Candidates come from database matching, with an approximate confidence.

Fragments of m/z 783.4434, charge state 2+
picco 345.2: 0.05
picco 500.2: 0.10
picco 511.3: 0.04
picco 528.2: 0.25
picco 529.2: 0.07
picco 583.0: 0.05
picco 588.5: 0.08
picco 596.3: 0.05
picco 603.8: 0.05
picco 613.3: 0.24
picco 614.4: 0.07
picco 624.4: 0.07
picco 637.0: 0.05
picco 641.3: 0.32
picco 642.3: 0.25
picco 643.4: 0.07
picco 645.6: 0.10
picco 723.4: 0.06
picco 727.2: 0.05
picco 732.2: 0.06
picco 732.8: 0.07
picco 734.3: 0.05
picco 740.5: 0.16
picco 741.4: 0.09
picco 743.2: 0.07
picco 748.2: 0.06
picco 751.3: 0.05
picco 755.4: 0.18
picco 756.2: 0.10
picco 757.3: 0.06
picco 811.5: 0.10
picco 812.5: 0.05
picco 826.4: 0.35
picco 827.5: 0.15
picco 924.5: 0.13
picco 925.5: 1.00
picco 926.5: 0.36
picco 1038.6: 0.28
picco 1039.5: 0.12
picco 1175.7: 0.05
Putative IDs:
* LYNHIVAINPAAAAK (99%)
Chemical formula: C72H116N20O19; Precursor mass error: -0.2 ppm; Share of listed intensity explained: 81%; Cleavages seen: 7 of 14; Protein match: Polyadenylate-binding protein (TCDM_00069, V5DUJ1); Residues: 496-510; Neutral mass: 1564.872 Da; Residues whose order the peaks leave open: L1-Y2, H4-I5, N9-A11, A12-K15
What each peak is:
picco 345.2: 0.05 (?)
picco 500.2: 0.10 (a4)
picco 511.3: 0.04 (?)
picco 528.2: 0.25 (b4 or y6)
picco 529.2: 0.07 (?)
picco 583.0: 0.05 (?)
picco 588.5: 0.08 (y12²⁺)
picco 596.3: 0.05 (?)
picco 603.8: 0.05 (b11²⁺)
picco 613.3: 0.24 (a5)
picco 614.4: 0.07 (?)
picco 624.4: 0.07 (?)
picco 637.0: 0.05 (?)
picco 641.3: 0.32 (b5)
picco 642.3: 0.25 (y7)
picco 643.4: 0.07 (y7+i)
picco 645.6: 0.10 (y13²⁺)
picco 723.4: 0.06 (b6-NH3)
picco 727.2: 0.05 (?)
picco 732.2: 0.06 (?)
picco 732.8: 0.07 (?)
picco 734.3: 0.05 (?)
picco 740.5: 0.16 (b6)
picco 741.4: 0.09 (b6+i)
picco 743.2: 0.07 (?)
picco 748.2: 0.06 (?)
picco 751.3: 0.05 (?)
picco 755.4: 0.18 (y8)
picco 756.2: 0.10 (y8+i)
picco 757.3: 0.06 (?)
picco 811.5: 0.10 (b7)
picco 812.5: 0.05 (b7+i)
picco 826.4: 0.35 (y9)
picco 827.5: 0.15 (y9+i)
picco 924.5: 0.13 (b8)
picco 925.5: 1.00 (y10)
picco 926.5: 0.36 (y10+i)
picco 1038.6: 0.28 (y11 or b9)
picco 1039.5: 0.12 (?)
picco 1175.7: 0.05 (y12)

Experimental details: Sample species: Trypanosoma cruzi Dm28c. Sample conditions: strain: Dm28c; treatment: pull-down bait TcSub2. Cleavage enzyme: trypsin. Instrument = LTQ Orbitrap XL ETD. Fragment tolerance: 0.5 m/z.